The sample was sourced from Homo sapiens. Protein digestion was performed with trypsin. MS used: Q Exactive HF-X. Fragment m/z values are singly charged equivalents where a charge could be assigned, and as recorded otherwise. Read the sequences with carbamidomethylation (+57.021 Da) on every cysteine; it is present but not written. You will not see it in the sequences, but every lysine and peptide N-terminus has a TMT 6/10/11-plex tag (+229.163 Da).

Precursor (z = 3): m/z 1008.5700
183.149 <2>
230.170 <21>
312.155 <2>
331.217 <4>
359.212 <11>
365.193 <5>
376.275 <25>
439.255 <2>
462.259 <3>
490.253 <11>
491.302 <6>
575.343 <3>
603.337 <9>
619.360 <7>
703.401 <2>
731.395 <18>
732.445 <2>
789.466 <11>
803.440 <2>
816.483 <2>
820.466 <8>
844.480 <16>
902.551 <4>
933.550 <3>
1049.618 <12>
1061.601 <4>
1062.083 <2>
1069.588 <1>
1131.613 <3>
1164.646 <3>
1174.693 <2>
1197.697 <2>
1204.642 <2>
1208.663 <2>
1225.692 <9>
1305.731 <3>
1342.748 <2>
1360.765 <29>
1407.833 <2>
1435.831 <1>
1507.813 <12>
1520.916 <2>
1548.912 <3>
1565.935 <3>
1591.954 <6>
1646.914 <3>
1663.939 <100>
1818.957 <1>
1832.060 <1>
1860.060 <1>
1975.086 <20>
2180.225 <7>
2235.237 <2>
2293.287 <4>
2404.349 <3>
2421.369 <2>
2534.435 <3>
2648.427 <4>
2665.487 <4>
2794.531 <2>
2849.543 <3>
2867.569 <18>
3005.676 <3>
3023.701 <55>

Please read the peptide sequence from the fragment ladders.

At charge 3+, a precursor m/z of 1008.5700 gives a neutral mass of 3022.688 Da.

The y ladder begins at 19.018 (water plus a proton) and is read from the C-terminus:
y1 376.275: +357.257 = K(+229.16)
y2 491.302: +115.027 = D
y3 619.360: +128.058 = Q
y4 732.445: +113.085 = L/I
y5 789.466: +57.021 = G
y6 902.551: +113.085 = L/I
y7 1049.618: +147.067 = F
y8 1164.646: +115.028 = D
y10 1360.765: +196.119 = a gap (could be P + V, in either order)
y? 2180.225: +819.460 = a gap that this step does not resolve
y? 2421.369: +241.144 = a gap (could be L/I + Q, in either order)
y? 2534.435: +113.066 = L/I
y? 2665.487: +131.052 = M
From: last y ion; to: whole peptide (MH+); difference: 358.21 = E with the terminal +229.16

b series, N-terminal end first, starting from the mass of a proton (1.007):
b1 359.212: +358.205 = E with the terminal +229.16
b2 490.253: +131.041 = M
b3 603.337: +113.084 = L/I
b4 731.395: +128.058 = Q
b5 844.480: +113.085 = L/I
b? 1069.588: +225.108 = a gap (could be P + Q, in either order)
b? 1225.692: +156.104 = R
b? 1435.831: +210.139 = a gap (could be L/I + P, in either order)
b? 1548.912: +113.081 = L/I
b? 1663.939: +115.027 = D
b? 1860.060: +196.121 = a gap (could be P + V, in either order)
b? 1975.086: +115.026 = D
b? 2235.237: +260.151 = a gap (could be F + L/I, in either order)
b? 2648.427: +413.190 = a gap that this step does not resolve
Step from the last b ion to MH+ less water: 357.26 = K(+229.16)

Together the steps give EMLQL{225.108}R{210.139}LD{196.121}DFLGLQDK, with each open stretch written as its mass. L is written for L/I.

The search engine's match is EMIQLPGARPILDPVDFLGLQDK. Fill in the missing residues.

PGA weighs 225.111, for the gap of 225.108.
PI weighs 210.137, for the gap of 210.139.
PV weighs 196.121, for the gap of 196.121.
Its calculated mass is 3022.693 Da, and the precursor gives 3022.688.

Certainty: firm, 99%
Labelled peaks: 1663.939 [b13], 3023.701 [prec], 1360.765 [y10], 376.275 [y1], 230.170 [whole tag], 1975.086 [b16], 731.395 [b4], 844.480 [b5], 1049.618 [y7], 359.212 [b1], 490.253 [b2], 789.466 [y5], 1225.692 [b9], 603.337 [b3], 619.360 [y3], 2180.225 [y18], 491.302 [y2], 2648.427 [b22], 2665.487 [y22], 331.217 [a1], 902.551 [y6], 2534.435 [y21], 1164.646 [y8], 1548.912 [b12], 1646.914 [b13-NH3], 2404.349 [y20-NH3], 575.343 [a3], 462.259 [a2], 312.155 [int(DPV)], 1208.663 [b9-NH3], 1407.833 [a11], 439.255 [int(PILD)], 732.445 [y4], 2421.369 [y20], 1197.697 [a9], 1342.748 [y10-H2O], 816.483 [a5], 1520.916 [a12], 2235.237 [b18], 703.401 [a4], 1832.060 [a15], 1069.588 [b8], 1860.060 [b15], 1435.831 [b11]